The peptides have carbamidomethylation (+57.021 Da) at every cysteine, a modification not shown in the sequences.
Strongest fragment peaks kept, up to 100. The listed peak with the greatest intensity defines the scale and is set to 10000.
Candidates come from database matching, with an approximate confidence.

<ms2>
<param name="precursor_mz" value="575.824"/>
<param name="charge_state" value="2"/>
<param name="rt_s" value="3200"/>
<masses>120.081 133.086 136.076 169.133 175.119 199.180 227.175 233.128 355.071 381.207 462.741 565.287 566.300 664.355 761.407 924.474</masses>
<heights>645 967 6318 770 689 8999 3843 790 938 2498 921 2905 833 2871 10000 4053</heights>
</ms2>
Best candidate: LIYPVGFWR, almost certain, 99%
Mods: none | Explained intensity: 91% | Cleavages seen: 5 of 8 | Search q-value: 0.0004 | Protein: Endonuclease III-like protein 1 (NTHL1, P78549) | Location: 167-175 | Order not shown by the fragments: G6-W8
Fragment assignments: 120.081 immonium F, 136.076 immonium Y, 175.119 y1, 199.180 a2, 227.175 b2, 381.207 y6++, 462.741 y7++, 565.287 y4, 664.355 y5, 761.407 y6, 924.474 y7

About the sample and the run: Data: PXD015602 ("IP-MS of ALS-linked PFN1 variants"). Taxonomy: Homo sapiens. Sample conditions: extract: immunoprecipitation of PFN1; genotype: wild-type PFN1. The protease here was trypsin. Note that the data were acquired on Q Exactive with HCD fragmentation.